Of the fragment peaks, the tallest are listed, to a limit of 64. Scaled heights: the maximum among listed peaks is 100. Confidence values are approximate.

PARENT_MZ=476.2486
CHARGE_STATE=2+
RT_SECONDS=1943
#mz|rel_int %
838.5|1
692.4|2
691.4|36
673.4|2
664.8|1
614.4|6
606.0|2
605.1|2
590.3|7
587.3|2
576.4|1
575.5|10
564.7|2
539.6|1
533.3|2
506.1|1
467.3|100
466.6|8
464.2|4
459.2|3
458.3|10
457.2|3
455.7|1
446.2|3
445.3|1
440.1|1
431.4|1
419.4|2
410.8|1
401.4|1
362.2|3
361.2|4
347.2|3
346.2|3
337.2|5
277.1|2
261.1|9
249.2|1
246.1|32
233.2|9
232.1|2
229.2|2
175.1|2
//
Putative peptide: LFTGSVN(deam)GR
P(correct): 0.95
Other possibilities: none found
Mods: deamidation on N7
Precursor error: +0.5 ppm
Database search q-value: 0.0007
Precursor neutral mass: 950.483 Da
Order taken from the database: L1-F2
Ions assigned: 175.1 [y1] | 232.1 [y2] | 233.2 [a2] | 261.1 [b2] | 337.2 [y7-H2O++] | 346.2 [y7++] | 347.2 [y3] | 362.2 [b3] | 446.2 [y4] | 467.3 [parent-H2O++] | 533.3 [y5] | 590.3 [y6] | 691.4 [y7]

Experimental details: The biological source of the sample is Haloferax volcanii. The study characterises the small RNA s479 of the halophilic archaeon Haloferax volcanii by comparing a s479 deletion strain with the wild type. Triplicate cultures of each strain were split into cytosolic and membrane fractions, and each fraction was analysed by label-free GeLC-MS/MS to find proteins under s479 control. Sample conditions: strain: H66; genotype: wild type; material: cells; extract: cytosolic fraction; medium: Hv-Ca medium with uracil; time: exponential phase (OD650 0.6-0.74). Digested with trypsin. MS/MS on LTQ Orbitrap Velos, fragmentation by CID. Fragment tolerance: 0.5 m/z.